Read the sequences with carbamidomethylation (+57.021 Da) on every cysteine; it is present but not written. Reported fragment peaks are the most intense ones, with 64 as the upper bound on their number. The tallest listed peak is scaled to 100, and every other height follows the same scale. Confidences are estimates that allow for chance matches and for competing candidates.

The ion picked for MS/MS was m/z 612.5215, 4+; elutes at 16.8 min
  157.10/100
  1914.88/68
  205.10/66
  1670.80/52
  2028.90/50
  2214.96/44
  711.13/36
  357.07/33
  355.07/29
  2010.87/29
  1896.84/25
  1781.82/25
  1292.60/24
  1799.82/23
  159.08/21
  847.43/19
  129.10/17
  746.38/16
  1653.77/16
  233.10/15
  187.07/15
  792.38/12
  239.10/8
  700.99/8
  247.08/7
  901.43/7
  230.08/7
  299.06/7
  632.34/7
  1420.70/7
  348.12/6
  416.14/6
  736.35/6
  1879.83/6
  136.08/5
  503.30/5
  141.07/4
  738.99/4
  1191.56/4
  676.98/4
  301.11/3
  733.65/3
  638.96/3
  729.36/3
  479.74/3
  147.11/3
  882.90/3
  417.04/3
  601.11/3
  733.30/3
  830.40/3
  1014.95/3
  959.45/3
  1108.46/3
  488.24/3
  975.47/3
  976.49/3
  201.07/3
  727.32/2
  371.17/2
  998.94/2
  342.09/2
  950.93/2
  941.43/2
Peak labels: {"y1+": 147.11, "y4+": 503.30, "y5+": 632.34, "y6+": 746.38, "y7+": 847.43, "y8++": 488.24, "y10+": 1191.56, "y11+": 1292.60, "y12+": 1420.70, "y13++": 792.38, "y14+": 1670.80, "y15+": 1799.82, "y16+": 1914.88, "y16+++": 638.96, "y17+": 2028.90, "y17++": 1014.95, "y17+++": 676.98, "y19+": 2214.96, "y19+++": 738.99, "b2+": 233.10, "b3+": 348.12, "y6-NH3+": 729.36, "y7-NH3+": 830.40, "y8-NH3++": 479.74, "y14-NH3+": 1653.77, "y15-H2O+": 1781.82, "y16-H2O+": 1896.84, "y17-H2O+": 2010.87, "a2+": 205.10, "internal DA-CO": 159.08, "internal DA": 187.07, "internal ND": 230.08, "internal MD": 247.08, "internal DAN": 301.11, "internal DAND": 416.14, "Y immonium": 136.08}
Best candidate: TMDANDESYKTSEQTNENNKK (confident)
Elemental formula: C97H155N29O43S | Calculated mass: 2446.0554 Da | Precursor mass error: +0.6 ppm | Organism: Plasmodium falciparum | Residues whose order the peaks leave open: T1-M2, S12-E13, N18-K20

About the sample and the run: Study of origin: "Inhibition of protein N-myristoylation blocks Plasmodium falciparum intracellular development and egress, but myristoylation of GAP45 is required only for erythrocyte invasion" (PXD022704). Organism(s): Plasmodium falciparum 3D7. Sample conditions: strain: 3D7; material: schizont-stage parasites (saponin-lysed infected erythrocytes); treatment: vehicle (DMSO); time: 11 hours labelling, 34 to 45 hours post-invasion; medium: RPMI 1640 with Albumax II; extract: YnMyr-labelled proteins, neutravidin enriched. The protease here was trypsin. The experiment used Q Exactive as its mass spectrometer.